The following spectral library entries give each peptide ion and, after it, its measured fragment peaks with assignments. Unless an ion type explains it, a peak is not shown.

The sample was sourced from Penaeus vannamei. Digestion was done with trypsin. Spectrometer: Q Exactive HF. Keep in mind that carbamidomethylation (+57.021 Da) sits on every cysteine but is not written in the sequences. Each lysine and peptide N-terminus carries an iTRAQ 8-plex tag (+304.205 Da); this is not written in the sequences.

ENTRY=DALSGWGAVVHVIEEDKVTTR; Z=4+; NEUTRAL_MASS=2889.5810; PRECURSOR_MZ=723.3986
Product m/z;INTENSITY;annotation
102.055;57;imm. E
110.072;800;imm. H
159.091;999;imm. W
175.119;198;y1
201.122;57;int LS
209.140;355;int VH-CO
228.134;122;int GAV
237.135;526;int VH
244.109;74;int GW
305.210;154;intact tag
336.202;267;int VVH
350.217;55;int HVI
377.214;98;y3
420.237;450;b1
454.795;298;y5^2
476.280;63;y4
491.274;472;b2
512.310;73;y6^2
544.306;420;y11^3
576.359;63;a3
576.827;133;y7^2
577.330;185;y12^3
604.359;448;b3
641.349;214;y8^2
653.034;58;y15^3
673.378;79;b4-H2O
691.389;186;b4
697.892;816;y9^2
699.380;264;b11^2
718.899;56;precursor-H2O^4
730.402;121;b5-H2O
747.426;789;y10^2
748.416;717;b5
807.436;59;y11-NH3^2
815.957;791;y11^2
865.490;354;y12^2
906.503;85;y13-NH3^2
908.583;192;y5
915.028;162;y13^2
934.489;130;b6
950.546;80;y14^2
979.055;242;y15^2
991.514;296;b7
1062.550;604;b8
1144.121;58;y18^2
1161.619;300;b9
1260.683;243;b10
1281.695;141;y8
1394.781;208;y9
1493.843;102;y10
ID confidence: near certain, 99%

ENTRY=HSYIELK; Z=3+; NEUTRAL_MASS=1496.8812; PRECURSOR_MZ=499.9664
Product m/z;INTENSITY;annotation
102.055;48;imm. E
110.072;588;imm. H
136.076;597;imm. Y
215.139;71;int IE-CO
221.638;651;b1^2
223.107;152;int SY-CO
243.134;80;int IE
251.102;84;int SY
256.149;641;b2-H2O^2
265.154;999;b2^2
337.680;579;b3-H2O^2
346.685;554;b3^2
403.227;171;b4^2
414.277;119;a1
442.269;337;b1
451.316;817;y1
467.749;157;b5^2
511.289;241;b2-H2O
529.300;245;b2
564.401;430;y2
664.365;78;a3
674.355;87;b3-H2O
692.358;156;b3
805.447;62;b4
806.526;127;y4
934.487;62;b5
ID confidence: near certain, 98%

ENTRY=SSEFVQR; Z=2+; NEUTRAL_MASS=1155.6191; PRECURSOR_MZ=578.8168
Product m/z;INTENSITY;annotation
101.071;73;imm. Q
112.087;100;imm. R-NH3
158.093;111;y1-NH3
175.119;999;y1
286.150;341;y2-NH3
303.177;112;y2
305.209;303;intact tag
385.219;78;y3-NH3
392.240;239;b1
402.244;90;y3
479.272;78;b2
549.314;358;y4
569.806;252;precursor-H2O^2
590.306;62;b3-H2O
608.316;426;b3
678.346;103;y5
727.387;98;a4
755.385;439;b4
765.387;300;y6
982.505;80;b6
ID confidence: near certain, 99%